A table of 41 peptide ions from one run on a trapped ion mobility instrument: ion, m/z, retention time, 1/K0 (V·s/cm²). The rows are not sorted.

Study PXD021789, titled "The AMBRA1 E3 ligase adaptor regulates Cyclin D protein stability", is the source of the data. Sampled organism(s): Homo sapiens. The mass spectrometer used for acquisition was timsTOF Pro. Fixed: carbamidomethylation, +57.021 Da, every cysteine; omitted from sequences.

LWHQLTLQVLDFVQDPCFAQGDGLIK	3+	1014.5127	37.7	1.068
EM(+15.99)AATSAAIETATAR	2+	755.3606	12.1	1.015
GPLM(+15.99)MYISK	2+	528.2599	17.2	0.862
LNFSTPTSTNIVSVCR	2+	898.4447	21.7	1.112
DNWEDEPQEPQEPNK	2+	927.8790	12.2	1.098
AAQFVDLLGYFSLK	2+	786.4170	37.1	1.049
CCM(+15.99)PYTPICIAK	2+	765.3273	17.6	1.004
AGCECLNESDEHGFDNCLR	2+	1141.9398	14.5	1.234
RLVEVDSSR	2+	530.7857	5.0	0.880
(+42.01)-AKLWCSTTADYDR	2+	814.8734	14.4	1.146
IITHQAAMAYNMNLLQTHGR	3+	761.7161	24.4	0.937
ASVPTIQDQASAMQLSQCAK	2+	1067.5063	19.5	1.209
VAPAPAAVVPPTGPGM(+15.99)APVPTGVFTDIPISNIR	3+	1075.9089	33.8	1.115
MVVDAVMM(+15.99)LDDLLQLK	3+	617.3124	38.7	0.894
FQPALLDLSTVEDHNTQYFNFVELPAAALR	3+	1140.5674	38.0	1.146
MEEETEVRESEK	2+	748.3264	4.8	1.013
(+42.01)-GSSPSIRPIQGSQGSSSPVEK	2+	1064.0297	48.0	1.219
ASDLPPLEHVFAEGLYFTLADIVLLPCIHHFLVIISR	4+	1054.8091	47.1	1.166
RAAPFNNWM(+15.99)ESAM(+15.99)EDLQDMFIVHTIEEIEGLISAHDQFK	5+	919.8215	46.8	1.065
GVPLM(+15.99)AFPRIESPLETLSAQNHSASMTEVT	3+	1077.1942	35.7	1.112
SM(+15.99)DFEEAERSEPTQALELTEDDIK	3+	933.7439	22.6	1.021
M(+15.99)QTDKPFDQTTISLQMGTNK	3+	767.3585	19.4	1.019
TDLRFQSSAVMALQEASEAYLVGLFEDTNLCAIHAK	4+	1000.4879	43.6	1.147
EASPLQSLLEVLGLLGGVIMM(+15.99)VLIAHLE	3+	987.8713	47.9	1.198
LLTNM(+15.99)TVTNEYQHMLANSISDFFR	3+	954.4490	36.4	1.029
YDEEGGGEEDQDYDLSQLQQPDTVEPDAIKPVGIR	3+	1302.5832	24.1	1.128
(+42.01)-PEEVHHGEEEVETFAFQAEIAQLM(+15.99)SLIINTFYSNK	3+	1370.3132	47.1	1.229
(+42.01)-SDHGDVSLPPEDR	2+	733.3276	11.7	0.989
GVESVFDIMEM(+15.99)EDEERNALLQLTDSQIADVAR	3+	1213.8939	38.3	1.215
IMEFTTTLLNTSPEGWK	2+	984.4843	29.6	1.177
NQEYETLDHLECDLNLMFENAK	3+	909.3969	35.2	1.083
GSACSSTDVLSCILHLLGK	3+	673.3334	39.4	0.933
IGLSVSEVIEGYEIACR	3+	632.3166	31.0	0.897
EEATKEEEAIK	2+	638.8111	3.5	0.965
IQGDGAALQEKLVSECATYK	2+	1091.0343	20.6	1.223
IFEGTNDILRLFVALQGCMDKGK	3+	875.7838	40.3	1.141
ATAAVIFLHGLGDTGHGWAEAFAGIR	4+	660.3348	33.1	0.915
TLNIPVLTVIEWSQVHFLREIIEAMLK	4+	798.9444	47.0	1.024
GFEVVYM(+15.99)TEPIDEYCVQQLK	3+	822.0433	26.1	1.036
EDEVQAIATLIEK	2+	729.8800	28.9	1.011
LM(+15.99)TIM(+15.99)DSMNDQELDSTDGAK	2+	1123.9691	16.6	1.222